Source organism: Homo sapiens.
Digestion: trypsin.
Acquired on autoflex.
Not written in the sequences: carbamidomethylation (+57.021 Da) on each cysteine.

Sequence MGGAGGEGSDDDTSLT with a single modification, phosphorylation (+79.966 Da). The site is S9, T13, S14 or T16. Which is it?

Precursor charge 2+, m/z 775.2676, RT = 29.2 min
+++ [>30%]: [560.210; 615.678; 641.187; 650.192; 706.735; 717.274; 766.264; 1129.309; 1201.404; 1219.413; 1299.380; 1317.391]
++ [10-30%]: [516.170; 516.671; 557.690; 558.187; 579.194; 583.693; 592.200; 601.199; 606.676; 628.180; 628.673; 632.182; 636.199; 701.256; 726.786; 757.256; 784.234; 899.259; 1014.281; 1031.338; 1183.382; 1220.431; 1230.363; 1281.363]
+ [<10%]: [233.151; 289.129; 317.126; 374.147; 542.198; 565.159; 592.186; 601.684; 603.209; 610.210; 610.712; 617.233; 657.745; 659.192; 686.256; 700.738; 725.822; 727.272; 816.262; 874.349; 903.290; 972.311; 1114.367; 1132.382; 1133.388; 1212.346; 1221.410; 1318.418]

The modification must be on S9, not on T13, to fit b10 at 899.259, b11 at 1014.281 and b12 at 1129.309. Localization to S9 is in line with b11 at 1014.281, b12 at 1129.309 and b13 at 1230.363; localization to S14 is not. Fits S9, not T16: b11 at 1014.281, b12 at 1129.309 and b14 at 1317.391. The position is S9, as in MGGAGGEGS(ph)DDDTSLT.

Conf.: 0.98
Peaks accounted for: 1299.380 b14-H2O; 766.264 precursor-H2O^2; 1317.391 b14; 560.210 b7; 1129.309 b12; 1219.413 b14-H3PO4; 1014.281 b11; 1230.363 b13; 1031.338 b12-H3PO4; 899.259 b10; 784.234 b9; 233.151 y2; 972.311 y9-H2O; 686.256 b9-H3PO4; 317.126 b4; 1133.388 b13-H3PO4 iso1; 542.198 b7-H2O; 1212.346 b13-H2O; 374.147 b5; 1132.382 b13-H3PO4; 617.233 b8